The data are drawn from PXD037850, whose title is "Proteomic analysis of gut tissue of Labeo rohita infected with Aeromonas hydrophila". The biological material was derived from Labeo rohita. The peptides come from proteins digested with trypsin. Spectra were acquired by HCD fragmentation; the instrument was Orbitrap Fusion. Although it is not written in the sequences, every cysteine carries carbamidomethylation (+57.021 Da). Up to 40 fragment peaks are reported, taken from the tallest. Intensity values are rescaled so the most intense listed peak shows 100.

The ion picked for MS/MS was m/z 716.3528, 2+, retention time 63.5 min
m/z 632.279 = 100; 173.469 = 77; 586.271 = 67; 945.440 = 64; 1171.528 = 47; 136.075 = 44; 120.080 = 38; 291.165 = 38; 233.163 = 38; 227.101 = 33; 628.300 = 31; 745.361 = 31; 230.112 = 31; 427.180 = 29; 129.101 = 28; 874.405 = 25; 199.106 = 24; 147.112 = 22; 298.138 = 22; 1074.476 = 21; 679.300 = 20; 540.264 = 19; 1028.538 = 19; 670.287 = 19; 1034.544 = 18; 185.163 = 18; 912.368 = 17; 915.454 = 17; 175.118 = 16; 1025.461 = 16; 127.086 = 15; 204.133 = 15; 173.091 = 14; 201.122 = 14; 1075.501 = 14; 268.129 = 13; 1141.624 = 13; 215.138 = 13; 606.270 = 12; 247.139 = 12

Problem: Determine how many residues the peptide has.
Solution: Length: 12 residues.

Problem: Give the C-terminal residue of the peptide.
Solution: Residue: arginine (R).

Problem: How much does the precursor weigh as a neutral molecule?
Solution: M = (m/z − 1.00728) × 2 = 1430.691 Da.

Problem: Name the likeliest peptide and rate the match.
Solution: FLPEAELPECAR
Conf.: 0.99

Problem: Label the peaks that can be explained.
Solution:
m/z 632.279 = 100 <y5>; 173.469 = 77 <none>; 586.271 = 67 <y10(2+)>; 945.440 = 64 <y8>; 1171.528 = 47 <y10>; 136.075 = 44 <none>; 120.080 = 38 <immonium F>; 291.165 = 38 <none>; 233.163 = 38 <a2>; 227.101 = 33 <none>; 628.300 = 31 <none>; 745.361 = 31 <y6>; 230.112 = 31 <none>; 427.180 = 29 <int. PEAE>; 129.101 = 28 <none>; 874.405 = 25 <y7>; 199.106 = 24 <none>; 147.112 = 22 <none>; 298.138 = 22 <int. PEA>; 1074.476 = 21 <y9>; 679.300 = 20 <none>; 540.264 = 19 <int. PEAEL>; 1028.538 = 19 <none>; 670.287 = 19 <none>; 1034.544 = 18 <none>; 185.163 = 18 <none>; 912.368 = 17 <none>; 915.454 = 17 <none>; 175.118 = 16 <y1>; 1025.461 = 16 <none>; 127.086 = 15 <none>; 204.133 = 15 <none>; 173.091 = 14 <none>; 201.122 = 14 <none>; 1075.501 = 14 <none>; 268.129 = 13 <none>; 1141.624 = 13 <none>; 215.138 = 13 <none>; 606.270 = 12 <none>; 247.139 = 12 <none>

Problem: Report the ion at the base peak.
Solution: The peak at m/z 632.279 is y5: the last 5 residues (PECAR), charge 1+.